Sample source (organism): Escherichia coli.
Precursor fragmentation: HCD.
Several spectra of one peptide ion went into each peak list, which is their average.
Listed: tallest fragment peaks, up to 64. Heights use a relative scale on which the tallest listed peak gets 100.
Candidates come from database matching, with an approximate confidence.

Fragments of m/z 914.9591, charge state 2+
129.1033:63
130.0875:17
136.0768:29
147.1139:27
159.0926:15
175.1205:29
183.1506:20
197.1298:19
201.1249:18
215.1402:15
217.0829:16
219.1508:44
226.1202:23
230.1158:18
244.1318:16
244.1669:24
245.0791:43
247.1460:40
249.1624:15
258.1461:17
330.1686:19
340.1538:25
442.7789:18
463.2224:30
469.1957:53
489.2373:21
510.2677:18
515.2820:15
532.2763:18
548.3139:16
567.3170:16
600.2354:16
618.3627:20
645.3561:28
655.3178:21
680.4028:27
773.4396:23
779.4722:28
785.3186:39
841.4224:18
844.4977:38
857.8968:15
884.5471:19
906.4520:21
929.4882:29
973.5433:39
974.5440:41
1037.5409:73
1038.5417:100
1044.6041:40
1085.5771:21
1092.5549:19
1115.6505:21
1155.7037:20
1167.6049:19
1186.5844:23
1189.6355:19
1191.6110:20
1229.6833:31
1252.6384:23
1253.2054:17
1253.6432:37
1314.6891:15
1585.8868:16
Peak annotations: y1 +K = 147.1139 | y4 +EQQ = 532.2763 | y5 +L = 645.3561 | y6 +K = 773.4396 | y7 +A = 844.4977 | y9 +SI = 1044.6041 | y10 +A = 1115.6505 | y11 +N = 1229.6833 | b3 +Q[Gln->pyro-Glu]ID = 340.1538 | b4 +E = 469.1957 | b5 +M = 600.2354 | b7 +NA = 785.3186 | y1-H2O = 129.1033 | y1-NH3 = 130.0875 | y2-NH3 = 258.1461 | a2 = 197.1298 | p-NH3++ = 906.4520
Best hit: Q[Gln->pyro-Glu]IDEMNASIAKLEQQK (0.99)
Mods: cyclisation to pyroglutamate on Q1
Elemental formula: C77H129N21O28S
Monoisotopic mass: 1827.9037 Da
Intensity explained: 29%
Backbone bonds with an ion: 10 of 15
Source protein: Murein hydrolase activator EnvC (envC, P37690)
Location: 95-110
Taxon: Escherichia coli
Order taken from the database: Q1-D3, S8-I9, E13-Q15